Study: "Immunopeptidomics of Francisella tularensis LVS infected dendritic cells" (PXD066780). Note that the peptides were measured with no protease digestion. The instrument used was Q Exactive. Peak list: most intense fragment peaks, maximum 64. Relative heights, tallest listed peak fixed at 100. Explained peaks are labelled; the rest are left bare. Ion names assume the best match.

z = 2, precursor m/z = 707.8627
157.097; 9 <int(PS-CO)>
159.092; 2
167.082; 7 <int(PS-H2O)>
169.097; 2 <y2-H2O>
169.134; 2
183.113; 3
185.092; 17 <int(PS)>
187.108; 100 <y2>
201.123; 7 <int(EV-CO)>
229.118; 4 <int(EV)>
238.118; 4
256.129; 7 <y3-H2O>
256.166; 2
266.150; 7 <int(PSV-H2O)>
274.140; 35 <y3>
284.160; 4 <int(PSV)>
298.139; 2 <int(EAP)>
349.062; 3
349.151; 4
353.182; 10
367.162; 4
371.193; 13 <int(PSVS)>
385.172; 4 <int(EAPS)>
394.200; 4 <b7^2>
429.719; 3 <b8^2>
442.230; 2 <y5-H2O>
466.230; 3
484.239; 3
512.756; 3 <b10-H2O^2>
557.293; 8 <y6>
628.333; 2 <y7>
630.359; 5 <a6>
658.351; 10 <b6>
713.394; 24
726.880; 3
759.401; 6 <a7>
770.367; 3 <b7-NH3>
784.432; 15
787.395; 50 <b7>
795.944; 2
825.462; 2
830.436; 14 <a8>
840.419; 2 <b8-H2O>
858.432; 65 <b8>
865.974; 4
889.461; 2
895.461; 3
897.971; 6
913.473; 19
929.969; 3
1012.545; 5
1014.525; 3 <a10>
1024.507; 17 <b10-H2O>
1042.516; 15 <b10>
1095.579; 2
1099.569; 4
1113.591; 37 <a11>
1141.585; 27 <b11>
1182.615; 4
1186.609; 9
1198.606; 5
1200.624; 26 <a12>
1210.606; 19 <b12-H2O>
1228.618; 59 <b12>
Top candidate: REVSSVEAPSVSPA
Probability: 0.90
Mods: none
Chemical formula: C59H99N17O23
Calculated mass: 1413.7100 Da
Precursor error: +0.6 ppm
Intensity explained: 80%
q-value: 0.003
Protein: Low-density lipoprotein receptor-related protein 12 (Lrp12, Q8BUJ9)
Residues: 708-721
Order not fixed by the main ion series: R1-V6, P9-S10, P13-A14